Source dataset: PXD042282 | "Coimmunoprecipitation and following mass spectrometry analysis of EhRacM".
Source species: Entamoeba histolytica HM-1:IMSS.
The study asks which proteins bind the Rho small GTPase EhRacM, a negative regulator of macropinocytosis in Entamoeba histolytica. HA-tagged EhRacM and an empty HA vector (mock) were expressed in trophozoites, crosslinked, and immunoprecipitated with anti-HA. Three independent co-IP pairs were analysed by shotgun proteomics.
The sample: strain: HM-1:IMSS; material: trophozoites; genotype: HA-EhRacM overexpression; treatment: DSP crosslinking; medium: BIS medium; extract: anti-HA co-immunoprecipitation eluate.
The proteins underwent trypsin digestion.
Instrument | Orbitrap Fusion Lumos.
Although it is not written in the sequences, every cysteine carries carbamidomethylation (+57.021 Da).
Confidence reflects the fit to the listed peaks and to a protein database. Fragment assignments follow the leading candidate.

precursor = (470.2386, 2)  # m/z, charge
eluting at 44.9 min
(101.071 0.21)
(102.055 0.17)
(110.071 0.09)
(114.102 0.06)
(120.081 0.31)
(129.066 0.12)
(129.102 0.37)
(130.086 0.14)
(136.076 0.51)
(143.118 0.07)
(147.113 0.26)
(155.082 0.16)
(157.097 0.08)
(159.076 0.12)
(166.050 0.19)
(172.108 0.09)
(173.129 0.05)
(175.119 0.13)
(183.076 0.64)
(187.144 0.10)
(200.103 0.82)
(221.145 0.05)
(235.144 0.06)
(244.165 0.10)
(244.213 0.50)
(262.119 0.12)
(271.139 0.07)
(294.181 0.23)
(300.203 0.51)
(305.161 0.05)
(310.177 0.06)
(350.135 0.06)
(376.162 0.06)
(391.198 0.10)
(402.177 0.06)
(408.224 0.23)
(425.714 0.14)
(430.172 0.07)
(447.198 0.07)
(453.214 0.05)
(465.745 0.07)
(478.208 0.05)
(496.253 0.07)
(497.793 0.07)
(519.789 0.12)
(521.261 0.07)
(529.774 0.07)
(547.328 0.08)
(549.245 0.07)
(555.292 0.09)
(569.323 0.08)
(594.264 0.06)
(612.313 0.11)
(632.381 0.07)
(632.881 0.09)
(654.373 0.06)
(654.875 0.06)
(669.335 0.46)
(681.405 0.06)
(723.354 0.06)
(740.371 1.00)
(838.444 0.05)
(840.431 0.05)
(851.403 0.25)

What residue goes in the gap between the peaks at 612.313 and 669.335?
The spacing comes out at 57.022. That corresponds to glycine (G), residue mass 57.021.

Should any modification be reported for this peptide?
Modifications to report: none.

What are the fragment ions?
imm. Q at 101.071 | imm. F at 120.081 | internal AG at 129.066 | y_1-H2O at 129.102 | y_1-NH3 at 130.086 | y_1 at 147.113 | a_2 at 172.108 | b_2-NH3 at 183.076 | b_2 at 200.103 | internal FN at 262.119 | b_3 at 271.139 | y_2 at 294.181 | internal GGFN at 376.162 | y_3-NH3 at 391.198 | y_3 at 408.224 | y_4 at 555.292 | y_5 at 612.313 | y_6 at 669.335 | y_7 at 740.371 | y_8-NH3 at 851.403

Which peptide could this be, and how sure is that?
AQAGGFNFK (prob. 99%)

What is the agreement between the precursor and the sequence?
The theoretical m/z is 470.2378, which gives an error of +1.7 ppm.

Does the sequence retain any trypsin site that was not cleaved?
No missed cleavages.

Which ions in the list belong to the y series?
y1, y2, y3, y4, y5, y6 and y7.